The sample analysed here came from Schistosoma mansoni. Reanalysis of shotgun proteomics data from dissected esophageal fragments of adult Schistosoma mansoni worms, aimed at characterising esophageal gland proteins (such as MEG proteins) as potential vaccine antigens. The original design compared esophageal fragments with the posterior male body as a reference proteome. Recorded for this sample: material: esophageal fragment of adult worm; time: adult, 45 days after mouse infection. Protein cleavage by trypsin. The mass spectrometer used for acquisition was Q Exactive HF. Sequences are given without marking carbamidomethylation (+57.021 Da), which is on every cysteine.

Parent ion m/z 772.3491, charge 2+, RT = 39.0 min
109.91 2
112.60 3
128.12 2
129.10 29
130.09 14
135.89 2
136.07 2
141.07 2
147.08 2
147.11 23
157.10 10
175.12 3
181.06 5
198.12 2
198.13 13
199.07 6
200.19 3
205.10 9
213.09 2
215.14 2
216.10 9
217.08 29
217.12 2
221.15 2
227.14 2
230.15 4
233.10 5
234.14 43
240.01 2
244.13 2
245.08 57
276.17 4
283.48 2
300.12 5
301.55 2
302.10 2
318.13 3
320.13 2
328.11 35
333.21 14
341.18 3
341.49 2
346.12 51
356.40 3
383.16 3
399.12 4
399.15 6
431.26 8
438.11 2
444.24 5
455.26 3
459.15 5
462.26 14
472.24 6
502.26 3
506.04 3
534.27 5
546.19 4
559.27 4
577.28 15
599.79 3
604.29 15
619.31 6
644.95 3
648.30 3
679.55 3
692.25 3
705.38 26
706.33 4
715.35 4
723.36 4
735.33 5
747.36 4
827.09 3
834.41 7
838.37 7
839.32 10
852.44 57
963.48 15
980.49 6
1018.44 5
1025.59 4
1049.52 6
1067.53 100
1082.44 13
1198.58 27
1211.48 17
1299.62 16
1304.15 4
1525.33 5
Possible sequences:
1. DETMSQFKDEVSK (99%)
Elemental formula: C64H102N16O26S; Observed mass: 1542.684 Da; Residues whose order the peaks leave open: D1-E2
Fragment matches: 147.11 -> y1, 234.14 -> y2, 333.21 -> y3, 462.26 -> y4, 577.28 -> y5, 705.38 -> y6, 852.44 -> y7, 980.49 -> y8, 1067.53 -> y9, 534.27 -> y9^2, 1198.58 -> y10, 599.79 -> y10^2, 1299.62 -> y11, 245.08 -> b2, 346.12 -> b3, 692.25 -> b6, 839.32 -> b7, 1082.44 -> b9, 1211.48 -> b10, 129.10 -> y1-H2O, 130.09 -> y1-NH3, 217.12 -> y2-NH3, 444.24 -> y4-H2O, 559.27 -> y5-H2O, 963.48 -> y8-NH3, 1049.52 -> y9-H2O, 328.11 -> b3-H2O, 459.15 -> b4-H2O, 546.19 -> b5-H2O, 217.08 -> a2, 318.13 -> a3, 205.10 -> TM-CO internal, 216.10 -> SQ internal, 233.10 -> TM internal, 244.13 -> KD internal, 276.17 -> FK internal, 320.13 -> TMS internal, 472.24 -> KDEV internal